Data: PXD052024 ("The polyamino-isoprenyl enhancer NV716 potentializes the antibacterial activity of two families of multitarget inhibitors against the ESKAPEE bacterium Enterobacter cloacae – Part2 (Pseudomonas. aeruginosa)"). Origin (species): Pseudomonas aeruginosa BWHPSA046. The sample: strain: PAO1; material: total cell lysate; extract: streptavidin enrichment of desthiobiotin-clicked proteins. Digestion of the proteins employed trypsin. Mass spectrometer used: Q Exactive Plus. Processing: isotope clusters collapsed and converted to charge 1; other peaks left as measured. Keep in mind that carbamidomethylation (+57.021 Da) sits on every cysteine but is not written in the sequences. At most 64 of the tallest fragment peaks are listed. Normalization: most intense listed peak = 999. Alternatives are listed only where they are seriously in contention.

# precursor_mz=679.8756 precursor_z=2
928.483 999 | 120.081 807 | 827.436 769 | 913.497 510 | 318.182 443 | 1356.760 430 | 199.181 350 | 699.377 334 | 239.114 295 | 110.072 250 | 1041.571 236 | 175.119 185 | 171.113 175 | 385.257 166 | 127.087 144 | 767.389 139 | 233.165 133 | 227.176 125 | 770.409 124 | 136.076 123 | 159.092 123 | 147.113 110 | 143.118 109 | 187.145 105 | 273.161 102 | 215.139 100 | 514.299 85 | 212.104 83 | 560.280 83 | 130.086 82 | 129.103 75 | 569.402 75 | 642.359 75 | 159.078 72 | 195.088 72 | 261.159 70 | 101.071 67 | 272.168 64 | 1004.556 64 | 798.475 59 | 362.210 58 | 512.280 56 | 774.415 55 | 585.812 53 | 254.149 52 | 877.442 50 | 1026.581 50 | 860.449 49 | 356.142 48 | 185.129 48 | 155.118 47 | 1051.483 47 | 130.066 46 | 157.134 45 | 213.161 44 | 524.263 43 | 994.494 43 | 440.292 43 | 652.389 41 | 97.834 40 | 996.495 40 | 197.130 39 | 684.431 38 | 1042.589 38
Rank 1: GIFLTGAGQEPLR
Assignment confidence: 0.50
Could also be: GLFLTGAGQEPLR (0.50)
The I/L forms fit the peaks equally well.
Ions assigned for the first candidate: 101.071 is immonium Q; 120.081 is immonium F; 143.118 is a2; 159.078 is TG internal; 171.113 is b2; 175.119 is y1; 187.145 is LT-CO internal; 197.130 is LT-H2O internal; 215.139 is LT internal; 233.165 is IF-CO internal; 261.159 is IF internal; 318.182 is b3; 362.210 is FLT internal; 385.257 is y3; 512.280 is y10-H2O^2+; 514.299 is y4; 585.812 is y11-H2O^2+; 642.359 is y5; 699.377 is y6; 770.409 is y7; 827.436 is y8; 928.483 is y9; 1041.571 is y10